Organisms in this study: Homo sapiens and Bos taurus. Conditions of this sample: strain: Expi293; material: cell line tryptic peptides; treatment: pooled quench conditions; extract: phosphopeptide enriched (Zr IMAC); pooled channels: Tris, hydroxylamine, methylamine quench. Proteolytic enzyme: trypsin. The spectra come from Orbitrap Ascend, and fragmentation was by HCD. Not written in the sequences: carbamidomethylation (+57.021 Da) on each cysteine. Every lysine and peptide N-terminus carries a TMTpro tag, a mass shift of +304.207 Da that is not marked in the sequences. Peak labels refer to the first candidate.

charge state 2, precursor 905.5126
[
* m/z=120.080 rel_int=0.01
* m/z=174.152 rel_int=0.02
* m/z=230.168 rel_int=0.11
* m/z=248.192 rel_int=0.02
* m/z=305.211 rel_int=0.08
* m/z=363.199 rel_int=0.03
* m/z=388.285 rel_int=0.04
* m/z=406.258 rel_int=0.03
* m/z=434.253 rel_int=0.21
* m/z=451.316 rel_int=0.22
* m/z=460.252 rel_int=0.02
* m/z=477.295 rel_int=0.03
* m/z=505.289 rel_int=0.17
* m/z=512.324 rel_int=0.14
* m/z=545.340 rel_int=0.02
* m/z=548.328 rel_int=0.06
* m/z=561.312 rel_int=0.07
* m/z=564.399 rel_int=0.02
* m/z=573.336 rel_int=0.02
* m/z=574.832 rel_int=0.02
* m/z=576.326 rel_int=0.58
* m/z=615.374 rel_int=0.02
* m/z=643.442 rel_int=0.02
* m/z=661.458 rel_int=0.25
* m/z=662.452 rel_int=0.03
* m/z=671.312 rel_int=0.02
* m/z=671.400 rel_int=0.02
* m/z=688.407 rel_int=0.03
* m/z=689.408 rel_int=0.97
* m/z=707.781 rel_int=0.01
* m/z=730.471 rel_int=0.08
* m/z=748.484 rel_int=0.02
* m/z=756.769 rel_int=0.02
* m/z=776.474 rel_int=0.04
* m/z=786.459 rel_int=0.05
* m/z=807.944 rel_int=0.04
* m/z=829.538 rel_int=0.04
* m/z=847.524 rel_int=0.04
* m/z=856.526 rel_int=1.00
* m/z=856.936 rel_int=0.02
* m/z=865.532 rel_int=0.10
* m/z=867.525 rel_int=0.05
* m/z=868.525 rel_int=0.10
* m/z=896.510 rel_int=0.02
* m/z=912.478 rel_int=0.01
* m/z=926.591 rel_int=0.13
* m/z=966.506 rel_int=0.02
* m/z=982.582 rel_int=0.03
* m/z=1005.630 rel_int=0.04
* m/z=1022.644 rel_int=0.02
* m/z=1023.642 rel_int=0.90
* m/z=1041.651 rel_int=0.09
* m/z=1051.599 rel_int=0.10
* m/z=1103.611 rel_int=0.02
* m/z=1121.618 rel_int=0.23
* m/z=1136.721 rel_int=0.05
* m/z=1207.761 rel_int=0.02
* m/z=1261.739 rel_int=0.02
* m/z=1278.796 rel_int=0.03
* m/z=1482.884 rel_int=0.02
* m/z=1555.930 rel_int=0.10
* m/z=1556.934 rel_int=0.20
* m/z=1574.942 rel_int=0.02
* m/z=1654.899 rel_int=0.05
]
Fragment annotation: 856.526: precursor-H3PO4(2+) | 689.408: b4 | 1023.642: y7-H3PO4 | 576.326: b3 | 1121.618: y7 | 451.316: y1 | 434.253: b1 | 505.289: b2 | 512.324: y7-H3PO4(2+) | 926.591: y6-H3PO4 | 1051.599: b8-H3PO4 | 305.211: intact tag | 730.471: y4-H3PO4 | 561.312: y7(2+) | 548.328: a3 | 786.459: b5 | 1136.721: y8-H3PO4 | 829.538: y5-H3PO4 | 1278.796: y10-H3PO4 | 406.258: a1 | 477.295: a2 | 982.582: b7 | 671.400: b4-H2O | 896.510: precursor-H2O(2+) | 564.399: y2 | 671.312: int. PPVS(+79.97)PL | 1103.611: y7-H2O | 1261.739: b10-H3PO4 | 1207.761: y9-H3PO4 | 643.442: y3-H2O
Candidate: EAALPPVS(+79.97)PLK (secure)
Mods: phosphorylation on S8
Elemental formula: C68[13C]14H139N14[15N]4O24P
Calculated monoisotopic mass: 1809.0298 Da
Precursor error: -10.6 ppm
Cleavages seen: 8 of 10
From protein: Eukaryotic translation initiation factor 4 gamma 1 (EIF4G1, Q04637)
Protein positions: 1224-1234
Organism: Homo sapiens
Neutral mass: 1809.011 Da
Order taken from the database: P6-V7, S8-P9